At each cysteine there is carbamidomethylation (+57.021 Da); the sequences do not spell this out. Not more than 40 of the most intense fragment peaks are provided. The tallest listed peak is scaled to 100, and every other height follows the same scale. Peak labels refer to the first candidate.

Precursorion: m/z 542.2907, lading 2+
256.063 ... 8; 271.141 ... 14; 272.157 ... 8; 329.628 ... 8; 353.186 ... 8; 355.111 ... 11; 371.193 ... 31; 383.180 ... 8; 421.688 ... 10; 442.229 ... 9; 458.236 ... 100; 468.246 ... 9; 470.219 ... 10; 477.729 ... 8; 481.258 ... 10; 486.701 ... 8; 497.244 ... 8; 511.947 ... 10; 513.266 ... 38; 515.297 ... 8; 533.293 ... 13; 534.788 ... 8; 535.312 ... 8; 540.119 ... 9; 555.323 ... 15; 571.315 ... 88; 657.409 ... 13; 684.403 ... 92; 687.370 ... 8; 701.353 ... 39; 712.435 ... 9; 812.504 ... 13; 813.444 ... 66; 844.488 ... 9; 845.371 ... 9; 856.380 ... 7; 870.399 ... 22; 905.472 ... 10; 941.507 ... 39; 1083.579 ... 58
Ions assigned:
* 458.236 = y4
* 571.315 = y5
* 684.403 = y6
* 813.444 = y7
* 941.507 = y9
* 271.141 = b4
* 513.266 = b6
* 533.293 = precursor-H2O 2+
* 1083.579 = precursor
* 371.193 = int. GAEL
Rank 1: AAGAELLPEGR (prob. 99%)
Molecular formula: C46H78N14O16
Protein match: TIP41-like protein (LOC107800141, A0A1S4AQK6)
Neutral mass: 1082.567 Da
Order not shown by the fragments: G3-A4, P8-R11

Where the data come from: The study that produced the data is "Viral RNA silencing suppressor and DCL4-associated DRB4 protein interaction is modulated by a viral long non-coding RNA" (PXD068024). Organism of origin: Nicotiana benthamiana. Sample conditions: material: leaf; treatment: TurboID-EYFP-p14 (bait); extract: streptavidin enrichment of biotinylated proteins; dose: 200 µM biotin; time: 40 h post-infiltration plus 6 h biotin; method: timsTOF Pro 2, DDA. Proteolysis: trypsin.